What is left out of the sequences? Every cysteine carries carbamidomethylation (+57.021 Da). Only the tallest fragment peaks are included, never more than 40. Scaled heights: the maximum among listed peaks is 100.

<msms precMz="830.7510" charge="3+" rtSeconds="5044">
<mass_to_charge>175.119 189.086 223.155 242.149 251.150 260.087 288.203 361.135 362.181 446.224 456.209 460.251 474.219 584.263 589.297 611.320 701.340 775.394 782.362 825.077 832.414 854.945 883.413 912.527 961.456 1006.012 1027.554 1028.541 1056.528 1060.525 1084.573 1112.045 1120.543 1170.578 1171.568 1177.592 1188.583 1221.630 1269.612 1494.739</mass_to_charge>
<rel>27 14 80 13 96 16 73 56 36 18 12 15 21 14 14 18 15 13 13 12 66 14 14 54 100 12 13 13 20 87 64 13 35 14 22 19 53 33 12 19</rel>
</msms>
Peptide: HLETSVDTICLHGDGPTAVQIAR 0.90
Mods: only the fixed ones | Precursor error: -0.8 ppm | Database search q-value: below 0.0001 | Protein's organism: Ruegeria pomeroyi | Measured neutral mass: 2489.231 Da | Residues whose order the peaks leave open: H1-L2, E3-D7, C10-L11, G15-A22
Assigned peaks: 175.119 y1, 223.155 a2, 242.149 QI internal, 251.150 b2, 362.181 b3-H2O, 611.320 y12++, 782.362 b7, 825.077 p-NH3+++, 854.945 y16++, 883.413 b8, 912.527 y9, 1027.554 y10, 1084.573 y11, 1112.045 y21-NH3++, 1120.543 y21++, 1221.630 y12, 1269.612 b11, 1494.739 y14
Further peaks fit a co-eluting peptide: TSGDIQVEGSVEGDIR [z=2] - 189.086 b2, 288.203 y2, 361.135 b4, 460.251 y4, 474.219 b5, 589.297 y5, 775.394 y7, 832.414 y8, 961.456 y9, 1060.525 y10, 1188.583 y11

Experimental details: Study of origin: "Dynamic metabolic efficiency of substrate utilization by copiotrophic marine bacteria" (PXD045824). The study's record names Alteromonas macleodii and Ruegeria pomeroyi DSS-3. Recorded for this sample: strain: DSS-3; material: cells; medium: acetate. The enzyme used for digestion was trypsin. Measured on Orbitrap Fusion.